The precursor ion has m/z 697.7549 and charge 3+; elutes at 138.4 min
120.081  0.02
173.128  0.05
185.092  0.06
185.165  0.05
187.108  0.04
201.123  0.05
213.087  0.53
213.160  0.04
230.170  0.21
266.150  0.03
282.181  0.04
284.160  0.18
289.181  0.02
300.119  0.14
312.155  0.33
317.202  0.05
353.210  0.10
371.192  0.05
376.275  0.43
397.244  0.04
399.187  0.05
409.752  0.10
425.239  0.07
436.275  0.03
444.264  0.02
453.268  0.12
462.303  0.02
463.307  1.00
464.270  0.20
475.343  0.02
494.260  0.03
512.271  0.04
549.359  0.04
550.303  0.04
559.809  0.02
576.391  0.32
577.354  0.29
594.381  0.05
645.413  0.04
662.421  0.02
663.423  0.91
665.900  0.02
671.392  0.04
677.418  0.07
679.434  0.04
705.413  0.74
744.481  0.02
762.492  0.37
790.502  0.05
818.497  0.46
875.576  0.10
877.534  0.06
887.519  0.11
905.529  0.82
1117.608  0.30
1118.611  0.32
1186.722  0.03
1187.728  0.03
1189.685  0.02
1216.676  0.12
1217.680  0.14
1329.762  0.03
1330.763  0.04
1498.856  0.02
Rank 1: [TMT6plex]-SFLQLSPDVLVSISK[TMT6plex], almost certain
Elemental formula: C91[13C]8H165N19[15N]2O27
Theoretical neutral mass: 2090.2393 Da
Error: +1.7 ppm
Bond coverage: 13 of 14
Species: Drosophila melanogaster
Residues the ladder does not order: P7-D8
Peak annotations: 120.081 (imm(F)), 173.128 (internal LS-CO), 185.092 (internal SP), 185.165 (internal VL-CO), 187.108 (internal VS), 201.123 (internal LS), 213.087 (internal PD), 213.160 (internal VL), 230.170 (tag ion), 300.119 (internal SPD), 312.155 (internal PDV), 317.202 (b1), 376.275 (y1), 399.187 (internal SPDV), 425.239 (internal PDVL), 436.275 (a2), 463.307 (y2), 464.270 (b2), 549.359 (a3), 576.391 (y3), 577.354 (b3), 645.413 (y4-H2O), 663.423 (y4), 677.418 (a4), 705.413 (b4), 744.481 (y5-H2O), 762.492 (y5), 790.502 (a5), 818.497 (b5), 875.576 (y6), 877.534 (a6), 887.519 (b6-H2O), 905.529 (b6), 1117.608 (b8), 1118.611 (b8+i), 1186.722 (y9), 1187.728 (y9+i), 1216.676 (b9), 1217.680 (b9+i), 1329.762 (b10), 1330.763 (b10+i)

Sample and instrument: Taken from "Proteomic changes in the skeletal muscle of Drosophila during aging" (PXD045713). Origin (species): Drosophila melanogaster. Sample details: run type: fraction series; strain: w1118; material: thorax (skeletal muscle), male; mixed conditions: age 1 week and 8 weeks; fraction: 14. Protein digestion was performed with trypsin. Run on Orbitrap Fusion, fragmented with HCD.